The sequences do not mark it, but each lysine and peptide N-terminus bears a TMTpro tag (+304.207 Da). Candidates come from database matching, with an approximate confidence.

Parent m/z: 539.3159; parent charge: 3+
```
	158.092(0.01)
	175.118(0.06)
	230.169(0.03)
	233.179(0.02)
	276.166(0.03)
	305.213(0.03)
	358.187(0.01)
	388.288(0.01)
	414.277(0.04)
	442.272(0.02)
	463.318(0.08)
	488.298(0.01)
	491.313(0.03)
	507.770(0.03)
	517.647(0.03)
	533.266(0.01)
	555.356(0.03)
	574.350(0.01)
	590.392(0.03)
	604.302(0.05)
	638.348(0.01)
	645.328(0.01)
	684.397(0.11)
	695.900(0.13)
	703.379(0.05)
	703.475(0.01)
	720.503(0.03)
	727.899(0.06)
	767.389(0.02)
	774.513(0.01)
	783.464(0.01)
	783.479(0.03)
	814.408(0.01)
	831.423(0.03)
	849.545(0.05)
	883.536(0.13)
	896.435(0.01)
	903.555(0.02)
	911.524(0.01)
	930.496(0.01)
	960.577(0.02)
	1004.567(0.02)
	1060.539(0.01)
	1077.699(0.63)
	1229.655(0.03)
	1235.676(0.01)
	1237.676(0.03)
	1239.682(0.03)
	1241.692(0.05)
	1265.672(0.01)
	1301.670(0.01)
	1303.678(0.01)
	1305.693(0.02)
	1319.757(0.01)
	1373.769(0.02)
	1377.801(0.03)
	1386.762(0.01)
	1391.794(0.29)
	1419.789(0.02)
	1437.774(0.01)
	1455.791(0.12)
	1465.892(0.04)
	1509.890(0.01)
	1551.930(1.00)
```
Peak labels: 158.092 = y1-17, 175.118 = y1, 305.213 = cleaved tag, 463.318 = a2, 491.313 = b2, 574.350 = b3-64, 590.392 = y2-17, 638.348 = b3, 703.475 = y3-17, 720.503 = y3, 767.389 = b4, 849.545 = y4, 896.435 = b5, 960.577 = y5-18
Possible identities:
1. SVM(ox)EELKR 90%
Modified residues: oxidation on M3; Matched intensity: 10%; Bond coverage: 5 of 7; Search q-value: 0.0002

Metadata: Sample from Mus musculus. Experimental condition: strain: C57BL/6J; genotype: wild type; mixed in run: ages 6, 15, 24 and 30 months. Protein digestion was performed with trypsin. Tandem mass spectra were obtained on Orbitrap Fusion Lumos.